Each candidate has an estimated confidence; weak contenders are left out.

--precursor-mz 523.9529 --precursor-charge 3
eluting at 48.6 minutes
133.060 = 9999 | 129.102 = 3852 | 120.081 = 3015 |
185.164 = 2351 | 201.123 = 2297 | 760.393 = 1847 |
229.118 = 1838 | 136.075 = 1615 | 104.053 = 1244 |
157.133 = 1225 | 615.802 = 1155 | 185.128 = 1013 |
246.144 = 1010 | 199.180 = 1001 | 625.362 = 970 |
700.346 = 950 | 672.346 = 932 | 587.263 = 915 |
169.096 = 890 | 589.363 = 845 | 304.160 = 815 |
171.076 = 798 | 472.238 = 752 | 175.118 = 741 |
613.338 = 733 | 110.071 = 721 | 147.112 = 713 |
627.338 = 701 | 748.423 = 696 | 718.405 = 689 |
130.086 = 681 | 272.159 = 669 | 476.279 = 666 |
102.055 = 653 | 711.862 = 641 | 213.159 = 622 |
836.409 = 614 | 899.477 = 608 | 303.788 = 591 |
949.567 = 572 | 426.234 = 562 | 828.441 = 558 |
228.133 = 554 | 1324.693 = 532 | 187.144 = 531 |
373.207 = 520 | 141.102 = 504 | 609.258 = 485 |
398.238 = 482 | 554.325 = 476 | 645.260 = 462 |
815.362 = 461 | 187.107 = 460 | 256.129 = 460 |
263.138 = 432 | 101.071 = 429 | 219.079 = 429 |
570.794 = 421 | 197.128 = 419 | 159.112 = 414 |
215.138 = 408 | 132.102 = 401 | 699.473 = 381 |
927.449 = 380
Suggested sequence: DLKDDIKPASGLALN (confidence 0.99)
Chemical formula: C68H116N18O24 | Calculated monoisotopic mass: 1568.8410 Da | Error: -2.6 ppm | From protein: Uncharacterized protein LOC116287130 isoform X1 (LOC116287130, A0A6P8HAV6) | Precursor neutral mass: 1568.837 Da
Assigned peaks: 133.060 [y1+], 201.123 [a2+], 229.118 [b2+], 246.144 [y2+], 700.346 [b6+], 587.263 [b5+], 472.238 [b4+], 627.338 [b12++], 426.234 [internal-PASGL], 828.441 [b7+], 228.133 [y2-H2O+], 1324.693 [b13+], 256.129 [internal-PAS], 570.794 [b11++]

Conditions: The sample was prepared from Actinia fragacea. The sample: extract: SDT buffer protein extract, trypsin digest. Protein cleavage by trypsin. Instrument: Q Exactive HF, HCD.